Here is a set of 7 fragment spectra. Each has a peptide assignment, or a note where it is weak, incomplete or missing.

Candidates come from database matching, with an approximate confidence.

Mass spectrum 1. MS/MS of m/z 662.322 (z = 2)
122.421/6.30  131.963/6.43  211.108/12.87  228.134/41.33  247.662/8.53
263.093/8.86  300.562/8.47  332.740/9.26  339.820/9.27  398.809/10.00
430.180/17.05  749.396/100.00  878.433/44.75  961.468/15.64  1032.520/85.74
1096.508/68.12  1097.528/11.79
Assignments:
ion	m/z
y(6)	749.396
y(7)	878.433
y(9)	1096.508
b(2)	228.134
y(8)-CH4SO	961.468
b(2)-NH3	211.108
Best match: VQAM(ox)EPFQTTR (prob. 90%)
Source protein: Trafficking protein particle complex subunit 10 (LOC113499227, A0A7E5W447)

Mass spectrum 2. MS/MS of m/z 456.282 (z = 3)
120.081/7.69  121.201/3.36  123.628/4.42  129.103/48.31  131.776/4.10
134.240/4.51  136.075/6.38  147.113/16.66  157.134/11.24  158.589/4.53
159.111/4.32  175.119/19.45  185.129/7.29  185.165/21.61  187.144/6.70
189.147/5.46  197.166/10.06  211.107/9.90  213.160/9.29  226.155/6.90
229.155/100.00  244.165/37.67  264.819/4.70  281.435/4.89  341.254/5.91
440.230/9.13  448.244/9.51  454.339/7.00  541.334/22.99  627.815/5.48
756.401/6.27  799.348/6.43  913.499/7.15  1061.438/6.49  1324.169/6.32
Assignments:
ion	m/z
y(1)	147.113
y(2)	244.165
y(5)	541.334
y(8)	913.499
b(3)	341.254
b(4)	454.339
y(1)-H2O	129.103
y(2)-H2O	226.155
y(8)-H2O 2+	448.244
Best match: KIVIKEDPSLPK (prob. 90%)

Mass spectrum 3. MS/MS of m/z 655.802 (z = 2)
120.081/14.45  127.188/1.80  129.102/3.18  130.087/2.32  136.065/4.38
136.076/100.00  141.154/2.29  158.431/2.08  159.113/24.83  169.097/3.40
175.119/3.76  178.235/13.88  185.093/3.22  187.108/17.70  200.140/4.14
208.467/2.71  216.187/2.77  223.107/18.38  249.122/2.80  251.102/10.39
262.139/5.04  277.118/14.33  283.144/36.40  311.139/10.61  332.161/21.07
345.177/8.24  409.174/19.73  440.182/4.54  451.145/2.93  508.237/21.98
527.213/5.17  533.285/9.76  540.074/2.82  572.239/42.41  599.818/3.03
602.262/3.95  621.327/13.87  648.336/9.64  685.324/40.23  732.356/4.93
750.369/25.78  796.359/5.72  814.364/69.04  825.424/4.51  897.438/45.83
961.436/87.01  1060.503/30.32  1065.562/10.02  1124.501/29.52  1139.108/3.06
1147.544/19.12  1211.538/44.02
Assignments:
ion	m/z
y(2)	262.139
y(3)	409.174
y(4)	572.239
y(5)	685.324
y(6)	814.364
y(7)	961.436
y(8)	1124.501
y(9)	1211.538
b(2)	187.108
y(1)-H2O	129.102
y(1)-NH3	130.087
y(3)-CH4SO	345.177
y(4)-CH4SO	508.237
y(5)-CH4SO	621.327
y(6)-CH4SO	750.369
y(6)-H2O	796.359
y(7)-CH4SO	897.438
y(8)-CH4SO	1060.503
b(2)-H2O	169.097
b(3)-H2O	332.161
a(2)	159.113
internal SY-CO	223.107
internal FE-CO	249.122
internal SY	251.102
internal FE	277.118
internal YF-CO	283.144
internal YF	311.139
internal YFE	440.182
internal SYFE	527.213
F immonium	120.081
Y immonium	136.076
Best match: VSYFEIYM(ox)DK (prob. 99%)

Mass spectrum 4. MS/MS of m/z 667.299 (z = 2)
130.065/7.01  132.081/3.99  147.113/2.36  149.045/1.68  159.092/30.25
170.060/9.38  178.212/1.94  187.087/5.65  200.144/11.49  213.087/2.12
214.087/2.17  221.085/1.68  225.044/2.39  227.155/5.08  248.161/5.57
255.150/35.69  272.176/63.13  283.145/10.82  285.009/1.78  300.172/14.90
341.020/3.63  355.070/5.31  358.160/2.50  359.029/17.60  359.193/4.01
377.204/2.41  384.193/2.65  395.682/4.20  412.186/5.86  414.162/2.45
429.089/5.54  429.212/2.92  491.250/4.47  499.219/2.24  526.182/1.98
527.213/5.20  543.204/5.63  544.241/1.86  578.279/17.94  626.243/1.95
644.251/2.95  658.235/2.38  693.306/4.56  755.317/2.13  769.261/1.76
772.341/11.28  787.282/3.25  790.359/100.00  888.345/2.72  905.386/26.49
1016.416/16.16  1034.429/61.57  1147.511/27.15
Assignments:
ion	m/z
y(1)	147.113
y(2)	248.161
y(3)	377.204
y(4)	491.250
y(5)	578.279
y(6)	693.306
y(7)	790.359
y(7) 2+	395.682
y(8)	905.386
y(9)	1034.429
y(10)	1147.511
b(2)	300.172
b(3)	429.212
b(4)	544.241
y(3)-H2O	359.193
y(7)-H2O	772.341
y(9)-H2O	1016.416
a(2)	272.176
internal DP	213.087
internal LED	358.160
internal PDSN	414.162
internal PDSNE	543.204
internal PDSNET	644.251
W immonium	159.092
Best match: WLEDPDSNETK (prob. 99%)
Source protein: Prolyl endopeptidase (LOC113496371, A0A7E5VSN9)

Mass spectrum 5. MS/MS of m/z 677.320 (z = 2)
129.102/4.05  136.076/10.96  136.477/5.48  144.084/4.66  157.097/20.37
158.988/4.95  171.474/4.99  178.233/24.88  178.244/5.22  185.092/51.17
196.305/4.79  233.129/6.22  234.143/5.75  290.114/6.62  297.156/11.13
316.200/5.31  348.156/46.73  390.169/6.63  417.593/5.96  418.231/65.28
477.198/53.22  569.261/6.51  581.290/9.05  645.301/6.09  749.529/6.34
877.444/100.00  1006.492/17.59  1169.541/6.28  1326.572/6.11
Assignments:
ion	m/z
y(8)	877.444
y(9)	1006.492
b(3)	348.156
b(4)	477.198
y(1)-H2O	129.102
Best match: AFEEMATALQDK (prob. 60%)

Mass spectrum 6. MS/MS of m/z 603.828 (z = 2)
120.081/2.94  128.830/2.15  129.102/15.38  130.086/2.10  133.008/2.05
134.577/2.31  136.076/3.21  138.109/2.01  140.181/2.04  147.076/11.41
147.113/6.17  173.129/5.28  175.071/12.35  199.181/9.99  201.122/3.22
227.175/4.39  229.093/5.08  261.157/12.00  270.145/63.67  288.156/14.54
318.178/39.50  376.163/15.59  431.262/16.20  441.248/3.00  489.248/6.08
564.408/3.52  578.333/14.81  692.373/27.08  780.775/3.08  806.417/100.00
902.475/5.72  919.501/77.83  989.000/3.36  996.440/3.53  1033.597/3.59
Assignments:
ion	m/z
y(1)	147.113
y(2)	261.157
y(3)	318.178
y(4)	431.262
y(5)	578.333
y(6)	692.373
y(7)	806.417
y(8)	919.501
b(2)	175.071
b(3)	288.156
y(1)-H2O	129.102
y(1)-NH3	130.086
y(8)-NH3	902.475
b(3)-H2O	270.145
a(2)	147.076
internal SL-CO	173.129
internal LL-CO	199.181
internal SL	201.122
internal LL	227.175
internal NN	229.093
internal NNF	376.163
internal LNNF	489.248
F immonium	120.081
Best match: SSLLNNFIGNK (prob. 99%)

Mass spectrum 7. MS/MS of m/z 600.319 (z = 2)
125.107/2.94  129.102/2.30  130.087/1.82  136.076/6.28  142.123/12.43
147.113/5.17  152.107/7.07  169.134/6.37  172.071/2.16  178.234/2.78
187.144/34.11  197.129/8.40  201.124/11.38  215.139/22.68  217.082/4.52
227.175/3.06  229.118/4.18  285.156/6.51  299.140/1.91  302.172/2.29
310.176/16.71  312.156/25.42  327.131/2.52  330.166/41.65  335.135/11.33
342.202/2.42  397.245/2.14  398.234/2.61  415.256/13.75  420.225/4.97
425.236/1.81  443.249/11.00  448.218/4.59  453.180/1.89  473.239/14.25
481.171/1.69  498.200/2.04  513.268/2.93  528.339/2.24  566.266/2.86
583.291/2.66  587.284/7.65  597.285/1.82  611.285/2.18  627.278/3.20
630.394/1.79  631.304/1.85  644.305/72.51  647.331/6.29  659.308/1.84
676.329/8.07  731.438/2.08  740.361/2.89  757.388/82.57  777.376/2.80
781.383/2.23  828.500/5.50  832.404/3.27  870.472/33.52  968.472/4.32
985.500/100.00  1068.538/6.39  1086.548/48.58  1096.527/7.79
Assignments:
ion	m/z
y(1)	147.113
y(2)	310.176
y(3)	473.239
y(4)	587.284
y(5)	644.305
y(6)	757.388
y(7)	870.472
y(8)	985.500
y(9)	1086.548
b(2)	215.139
b(3)	330.166
b(4)	443.249
y(1)-H2O	129.102
y(1)-NH3	130.087
y(5)-NH3	627.278
y(6)-NH3	740.361
y(8)-NH3	968.472
y(9)-H2O	1068.538
b(2)-H2O	197.129
b(3)-H2O	312.156
b(4)-H2O	425.236
a(2)	187.144
a(3)	302.172
a(4)	415.256
internal GN	172.071
internal DI-CO	201.124
internal TD	217.082
internal IL	227.175
internal DI	229.118
internal LGN	285.156
internal GNY	335.135
internal DIL	342.202
internal LGNY	448.218
internal GNYY	498.200
Y immonium	136.076
Best match: LTDILGNYYK (prob. 99%)

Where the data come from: Organisms in this study: Spodoptera frugiperda and Trichoplusia ni. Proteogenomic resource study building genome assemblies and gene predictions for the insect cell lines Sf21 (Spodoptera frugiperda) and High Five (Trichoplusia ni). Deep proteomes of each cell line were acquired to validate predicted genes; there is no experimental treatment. Proteolysis: trypsin. Charge deconvolution was applied to those fragments whose charge was readable.